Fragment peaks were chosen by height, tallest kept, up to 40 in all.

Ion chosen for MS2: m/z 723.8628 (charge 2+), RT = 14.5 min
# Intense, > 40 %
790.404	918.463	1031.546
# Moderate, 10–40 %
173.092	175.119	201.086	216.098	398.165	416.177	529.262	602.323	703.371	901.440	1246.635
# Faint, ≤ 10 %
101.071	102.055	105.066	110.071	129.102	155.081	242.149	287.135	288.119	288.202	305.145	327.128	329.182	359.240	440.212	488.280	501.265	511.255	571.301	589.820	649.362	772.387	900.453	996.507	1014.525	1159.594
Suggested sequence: AESQLQSTNEAIR [99%]
Error: +0.0 ppm
Explained intensity: 92%
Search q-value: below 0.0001
Protein: Polysaccharide deacetylase (Amuc_1500, B2UL49)
Location: 162-174
Residues the ladder does not order: A1-E2
Peaks accounted for: 101.071 [imm(Q)], 102.055 [imm(E)], 173.092 [a2], 175.119 [y1], 201.086 [b2], 216.098 [internal SQ], 242.149 [internal QL], 288.119 [b3], 288.202 [y2], 329.182 [internal SQL], 359.240 [y3], 398.165 [b4-H2O], 416.177 [b4], 488.280 [y4], 501.265 [a5], 511.255 [b5-H2O], 529.262 [b5], 571.301 [y10-H2O 2+], 602.323 [y5], 703.371 [y6], 772.387 [y7-H2O], 790.404 [y7], 900.453 [y8-H2O], 901.440 [y8-NH3], 918.463 [y8], 1014.525 [y9-NH3], 1031.546 [y9], 1159.594 [y10], 1246.635 [y11]

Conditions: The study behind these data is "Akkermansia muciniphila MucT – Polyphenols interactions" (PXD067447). In terms of species, the sample is from Akkermansia muciniphila ATCC BAA-835. Sample conditions: strain: MucT (ATCC BAA-835); material: cells; medium: basal medium; treatment: vehicle control; time: 21 h. Proteolysis: trypsin. Spectra from Orbitrap Exploris 480, fragmentation method HCD.